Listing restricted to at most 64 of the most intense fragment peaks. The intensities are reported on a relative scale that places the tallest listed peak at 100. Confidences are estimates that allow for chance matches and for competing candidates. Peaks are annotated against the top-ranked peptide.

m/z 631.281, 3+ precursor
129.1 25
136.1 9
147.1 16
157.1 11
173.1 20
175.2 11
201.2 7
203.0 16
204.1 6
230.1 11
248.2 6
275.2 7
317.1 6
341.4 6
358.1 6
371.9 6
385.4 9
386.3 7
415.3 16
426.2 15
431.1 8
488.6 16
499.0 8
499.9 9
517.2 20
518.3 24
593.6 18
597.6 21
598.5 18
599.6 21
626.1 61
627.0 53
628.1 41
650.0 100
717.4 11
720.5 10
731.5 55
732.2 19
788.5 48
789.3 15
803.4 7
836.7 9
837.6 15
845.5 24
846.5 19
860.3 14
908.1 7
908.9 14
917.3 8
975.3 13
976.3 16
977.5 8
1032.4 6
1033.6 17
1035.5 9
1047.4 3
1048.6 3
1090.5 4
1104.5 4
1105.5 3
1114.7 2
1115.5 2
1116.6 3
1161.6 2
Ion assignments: 129.1 y1-18, 147.1 y1, 341.4 y4-17, 358.1 y4, 385.4 b3, 415.3 y5, 431.1 y10^2+, 488.6 y11^2+, 717.4 b7, 788.5 b8, 789.3 b8 isotope, 803.4 y9, 860.3 y10, 917.3 b9, 975.3 y11, 1032.4 b10, 1104.5 y12, 1105.5 y12 isotope
Best candidate: LRDSASSAEDGEGSDGPGGK, 0.99
Modifications: none
Formula: C73H118N24O35
Monoisotopic mass: 1890.8191 Da
Share of listed intensity explained: 23%
Cleavages seen: 9 of 19
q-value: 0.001

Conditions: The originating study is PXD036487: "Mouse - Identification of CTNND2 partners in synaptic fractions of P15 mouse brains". The sample analysed here came from Mus musculus. Experimental condition: strain: Swiss; material: brain synaptic membrane fraction; time: postnatal day 15. Cleavage enzyme: trypsin. MS2 spectra: HCD, acquired on Orbitrap Fusion. Fragments were measured at unit resolution, so match them within 0.5 m/z.